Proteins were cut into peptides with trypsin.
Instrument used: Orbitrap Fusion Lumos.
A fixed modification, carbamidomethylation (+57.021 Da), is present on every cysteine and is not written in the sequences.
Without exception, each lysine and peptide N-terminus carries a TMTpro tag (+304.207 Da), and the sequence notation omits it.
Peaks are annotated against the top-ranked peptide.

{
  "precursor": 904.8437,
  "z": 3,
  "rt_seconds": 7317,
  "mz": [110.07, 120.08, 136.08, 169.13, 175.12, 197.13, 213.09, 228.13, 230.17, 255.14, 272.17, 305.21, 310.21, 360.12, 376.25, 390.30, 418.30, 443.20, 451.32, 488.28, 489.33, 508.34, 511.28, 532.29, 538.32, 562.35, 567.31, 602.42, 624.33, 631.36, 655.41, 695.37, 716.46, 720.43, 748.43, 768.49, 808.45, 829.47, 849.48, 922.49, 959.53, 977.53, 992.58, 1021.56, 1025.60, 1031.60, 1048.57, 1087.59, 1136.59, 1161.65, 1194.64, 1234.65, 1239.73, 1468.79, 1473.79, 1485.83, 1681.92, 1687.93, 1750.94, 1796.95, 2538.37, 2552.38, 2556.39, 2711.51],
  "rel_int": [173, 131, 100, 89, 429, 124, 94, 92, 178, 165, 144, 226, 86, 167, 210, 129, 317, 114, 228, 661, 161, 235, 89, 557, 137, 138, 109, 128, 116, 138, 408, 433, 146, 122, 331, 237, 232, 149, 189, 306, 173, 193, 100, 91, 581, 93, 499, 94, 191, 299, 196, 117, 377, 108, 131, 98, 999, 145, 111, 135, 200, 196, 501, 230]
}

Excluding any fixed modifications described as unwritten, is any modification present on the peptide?
Reportable modification: yes; deamidation on N7.

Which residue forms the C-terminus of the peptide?
Arginine [R].

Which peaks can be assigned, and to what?
175.12 is y(1), 305.21 is tag ion, 310.21 is IPV internal, 376.25 is b(1), 443.20 is N[Deamidated]GRN internal, 488.28 is y(4), 489.33 is b(2), 538.32 is PVLLD internal, 602.42 is b(3), 716.46 is b(4), 829.47 is y(7), 1025.60 is y(9), 1031.60 is b(7), 1239.73 is y(11), 1468.79 is y(13), 1473.79 is b(11), 1681.92 is y(15), 1687.93 is b(13), 1796.95 is y(16)

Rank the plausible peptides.
#1 ALLNLSN[Deamidated]GRNDTIPVLLDIAER, almost certain

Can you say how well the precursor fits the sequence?
By calculation the m/z is 904.8454, which means an error of -1.8 ppm.